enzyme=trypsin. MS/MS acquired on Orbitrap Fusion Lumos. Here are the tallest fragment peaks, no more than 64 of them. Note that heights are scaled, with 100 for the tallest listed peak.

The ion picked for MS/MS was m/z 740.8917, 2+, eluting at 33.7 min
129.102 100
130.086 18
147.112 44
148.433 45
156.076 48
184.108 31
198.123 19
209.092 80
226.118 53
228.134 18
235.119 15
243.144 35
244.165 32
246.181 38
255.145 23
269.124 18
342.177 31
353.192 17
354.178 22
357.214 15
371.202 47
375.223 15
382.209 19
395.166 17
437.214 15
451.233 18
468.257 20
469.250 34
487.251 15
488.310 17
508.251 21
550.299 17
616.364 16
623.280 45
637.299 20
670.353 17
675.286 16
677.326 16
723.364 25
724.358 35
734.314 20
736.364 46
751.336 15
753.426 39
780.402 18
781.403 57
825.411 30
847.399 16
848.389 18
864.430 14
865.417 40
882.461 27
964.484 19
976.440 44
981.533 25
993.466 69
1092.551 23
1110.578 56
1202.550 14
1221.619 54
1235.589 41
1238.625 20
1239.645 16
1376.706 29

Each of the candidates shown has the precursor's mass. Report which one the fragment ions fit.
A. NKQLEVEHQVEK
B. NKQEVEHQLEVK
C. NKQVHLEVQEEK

It is B, NKQEVEHQLEVK.

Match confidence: 99%
Fragment annotation:
y1-H2O	129.102
y1-NH3	130.086
y1	147.112
b2-NH3	226.118
b2	243.144
y2	246.181
b3-H2O	353.192
b3-NH3	354.178
y3-H2O	357.214
b3	371.202
y3	375.223
EHQ internal	395.166
y4	488.310
EHQL internal	508.251
y5	616.364
y6	753.426
b7-H2O	847.399
b7-NH3	848.389
b7	865.417
y7	882.461
b8-NH3	976.440
y8	981.533
b8	993.466
y9-H2O	1092.551
y9	1110.578
y10-NH3	1221.619
b10	1235.589
y10	1238.625